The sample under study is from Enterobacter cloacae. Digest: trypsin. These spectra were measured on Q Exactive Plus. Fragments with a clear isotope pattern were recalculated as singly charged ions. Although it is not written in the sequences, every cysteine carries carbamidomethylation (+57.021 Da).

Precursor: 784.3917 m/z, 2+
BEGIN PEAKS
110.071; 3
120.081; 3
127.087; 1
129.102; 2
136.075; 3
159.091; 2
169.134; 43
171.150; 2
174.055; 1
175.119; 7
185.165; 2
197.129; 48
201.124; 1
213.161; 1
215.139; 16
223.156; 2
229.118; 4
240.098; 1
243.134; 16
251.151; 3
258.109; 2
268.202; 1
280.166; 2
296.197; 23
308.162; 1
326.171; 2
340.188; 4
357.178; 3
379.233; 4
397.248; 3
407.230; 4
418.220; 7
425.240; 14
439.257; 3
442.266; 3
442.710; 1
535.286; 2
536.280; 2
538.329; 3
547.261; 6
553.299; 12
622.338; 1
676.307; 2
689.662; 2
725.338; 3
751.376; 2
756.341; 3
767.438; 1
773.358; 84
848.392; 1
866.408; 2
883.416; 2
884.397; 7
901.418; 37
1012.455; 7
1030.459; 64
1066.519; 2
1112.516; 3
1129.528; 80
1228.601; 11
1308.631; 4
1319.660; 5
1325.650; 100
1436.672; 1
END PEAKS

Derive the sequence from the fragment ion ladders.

With m/z 784.3917 and charge 2+, the precursor has a neutral mass of 1566.769 Da.

The y-ion series, read from the C-terminus, with a start of 19.018 (water plus a proton):
y1 175.119: +156.101 = R
y3 418.220: +243.101 = maybe D + Q, or E + N, or G + W; order not shown
y4 547.261: +129.041 = E
y5 676.307: +129.046 = E
y6 773.358: +97.051 = P
y7 901.418: +128.060 = Q
y8 1030.459: +129.041 = E
y9 1129.528: +99.069 = V
y10 1228.601: +99.073 = V
y11 1325.650: +97.049 = P
Last y -> MH+ (whole peptide): 242.13 = maybe E + L/I, or K + N; order not shown

Beginning at a proton (1.007), read the b ions from the N-terminus:
b2 243.134: +242.127 = maybe E + L/I, or K + N; order not shown
b3 340.188: +97.054 = P
b4 439.257: +99.069 = V
b5 538.329: +99.072 = V

So far the sequence reads <242.127>PVVEQPEE<243.101>R, with masses in place of the unread parts.

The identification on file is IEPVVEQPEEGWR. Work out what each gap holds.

Gap 242.127 -> IE (242.127)
Gap 243.101 -> GW (243.101)
The whole peptide comes to 1566.768 Da, against 1566.769 measured.

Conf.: high
Labelled peaks: 175.119 = y1; 418.220 = y3; 547.261 = y4; 676.307 = y5; 773.358 = y6; 901.418 = y7; 1030.459 = y8; 1129.528 = y9; 1228.601 = y10; 1325.650 = y11; 243.134 = b2; 340.188 = b3; 439.257 = b4; 538.329 = b5; 884.397 = y7-NH3; 1012.455 = y8-H2O; 1308.631 = y11-NH3; 1436.672 = y12-H2O; 215.139 = a2; 169.134 = int(PV-CO); 197.129 = int(PV); 201.124 = int(VE-CO); 229.118 = int(VE); 240.098 = int(EQ-H2O); 258.109 = int(EQ); 296.197 = int(PVV); 308.162 = int(EPV-H2O); 326.171 = int(EPV); 357.178 = int(VEQ); 425.240 = int(EPVV); 553.299 = int(PVVEQ); 159.091 = Imm-W